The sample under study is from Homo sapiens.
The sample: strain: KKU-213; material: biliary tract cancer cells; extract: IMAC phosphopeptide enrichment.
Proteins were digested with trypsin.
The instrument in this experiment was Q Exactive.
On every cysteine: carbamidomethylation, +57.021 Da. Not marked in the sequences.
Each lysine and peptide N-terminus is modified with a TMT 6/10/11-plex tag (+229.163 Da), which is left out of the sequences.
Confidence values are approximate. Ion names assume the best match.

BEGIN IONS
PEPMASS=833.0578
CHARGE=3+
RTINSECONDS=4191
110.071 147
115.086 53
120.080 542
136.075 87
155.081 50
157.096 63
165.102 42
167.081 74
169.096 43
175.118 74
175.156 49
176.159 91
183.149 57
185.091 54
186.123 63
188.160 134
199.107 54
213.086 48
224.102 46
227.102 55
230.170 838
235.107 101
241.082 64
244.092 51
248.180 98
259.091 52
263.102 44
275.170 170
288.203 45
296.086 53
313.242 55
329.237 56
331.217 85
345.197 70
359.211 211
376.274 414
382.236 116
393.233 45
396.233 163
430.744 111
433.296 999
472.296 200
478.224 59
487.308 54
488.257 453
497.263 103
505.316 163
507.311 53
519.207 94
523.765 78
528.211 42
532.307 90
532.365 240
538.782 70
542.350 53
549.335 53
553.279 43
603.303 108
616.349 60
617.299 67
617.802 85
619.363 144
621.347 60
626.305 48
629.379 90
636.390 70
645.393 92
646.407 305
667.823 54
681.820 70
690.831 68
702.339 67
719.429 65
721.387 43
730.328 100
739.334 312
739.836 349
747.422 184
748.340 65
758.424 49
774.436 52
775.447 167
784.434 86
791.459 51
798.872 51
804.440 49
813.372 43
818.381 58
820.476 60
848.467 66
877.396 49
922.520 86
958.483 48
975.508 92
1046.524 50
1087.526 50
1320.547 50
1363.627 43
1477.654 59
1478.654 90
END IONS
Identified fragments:
- y1 +K, 376.274
- y2 +G, 433.296
- y3 +V, 532.365
- y4 +N, 646.407
- y5 +E, 775.447
- y6 +F, 922.520
- b1 +Y, 393.233
- b2 +R, 549.335
- b2^2+, 275.170
- b4 +IE, 791.459
- b4^2+, 396.233
- y4-NH3, 629.379
- y5-NH3, 758.424
- b2-NH3, 532.307
- b3-NH3, 645.393
- b4-NH3, 774.436
- b5-H3PO4^2+, 430.744
- b6-H3PO4, 975.508
- b6-H3PO4^2+, 488.257
- b8-H3PO4^2+, 617.299
- b9-H3PO4^2+, 681.820
- b10-H3PO4, 1477.654
- b10-H3PO4^2+, 739.334
- b12-H3PO4^2+, 877.396
- internal-VG, 157.096
- internal-DF-CO, 235.107
- internal-EE-H2O, 241.082
- internal-EN, 244.092
- internal-EE, 259.091
- internal-DF, 263.102
- immonium F, 120.080
- immonium Y, 136.075
- whole tag, 230.170
- b8-H3PO4^2+ isotope, 617.802
- b10-H3PO4^2+ isotope, 739.836
- b10-H3PO4 isotope, 1478.654
What it could be:
1) YRIES[Phospho]DEEEDFENVGK	confident
PTMs: phosphorylation on S5; Bonds covered: 9 of 15; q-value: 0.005; Organism: Homo sapiens; Measured neutral mass: 2496.152 Da; Cleavage: one end was not made by the enzyme; Stretches of unproven order: I3-E4, S5-D10